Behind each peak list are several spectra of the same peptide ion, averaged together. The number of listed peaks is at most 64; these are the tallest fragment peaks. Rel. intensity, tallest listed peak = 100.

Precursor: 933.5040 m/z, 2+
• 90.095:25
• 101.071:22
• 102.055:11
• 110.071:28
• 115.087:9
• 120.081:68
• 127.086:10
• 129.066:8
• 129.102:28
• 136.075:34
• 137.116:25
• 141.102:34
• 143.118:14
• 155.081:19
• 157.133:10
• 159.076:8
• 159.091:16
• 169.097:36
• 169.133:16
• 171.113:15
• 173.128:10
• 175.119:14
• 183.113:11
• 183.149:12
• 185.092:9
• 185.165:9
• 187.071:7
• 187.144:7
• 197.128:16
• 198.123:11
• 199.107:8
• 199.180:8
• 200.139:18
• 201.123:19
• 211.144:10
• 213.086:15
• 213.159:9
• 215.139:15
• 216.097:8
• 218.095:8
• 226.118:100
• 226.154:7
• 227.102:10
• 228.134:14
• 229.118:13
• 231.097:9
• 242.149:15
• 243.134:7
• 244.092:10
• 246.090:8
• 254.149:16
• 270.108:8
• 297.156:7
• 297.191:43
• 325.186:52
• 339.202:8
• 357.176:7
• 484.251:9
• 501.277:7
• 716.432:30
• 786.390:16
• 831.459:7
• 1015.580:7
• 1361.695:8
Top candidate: A(me3)GGVFTDEAIDAYIALR(me3)
Confidence in the match: 0.60
Other possibilities: none of these, 0.40
Peak identities:
• 90.095:25 ?
• 101.071:22 ?
• 102.055:11 E immonium
• 110.071:28 ?
• 115.087:9 ?
• 120.081:68 F immonium
• 127.086:10 ?
• 129.066:8 ?
• 129.102:28 ?
• 136.075:34 Y immonium
• 137.116:25 ?
• 141.102:34 ?
• 143.118:14 a2
• 155.081:19 ?
• 157.133:10 ?
• 159.076:8 ?
• 159.091:16 ?
• 169.097:36 ?
• 169.133:16 ?
• 171.113:15 b2
• 173.128:10 ?
• 175.119:14 ?
• 183.113:11 ?
• 183.149:12 ?
• 185.092:9 ?
• 185.165:9 ?
• 187.071:7 ?
• 187.144:7 ?
• 197.128:16 ?
• 198.123:11 ?
• 199.107:8 ?
• 199.180:8 ?
• 200.139:18 a3
• 201.123:19 ?
• 211.144:10 ?
• 213.086:15 ?
• 213.159:9 ?
• 215.139:15 ?
• 216.097:8 ?
• 218.095:8 ?
• 226.118:100 ?
• 226.154:7 ?
• 227.102:10 ?
• 228.134:14 b3
• 229.118:13 ?
• 231.097:9 ?
• 242.149:15 ?
• 243.134:7 ?
• 244.092:10 ?
• 246.090:8 ?
• 254.149:16 ?
• 270.108:8 ?
• 297.156:7 ?
• 297.191:43 ?
• 325.186:52 ?
• 339.202:8 ?
• 357.176:7 ?
• 484.251:9 ?
• 501.277:7 ?
• 716.432:30 ?
• 786.390:16 ?
• 831.459:7 ?
• 1015.580:7 ?
• 1361.695:8 ?

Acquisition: Species of origin: Escherichia coli. MS/MS fragmentation: HCD.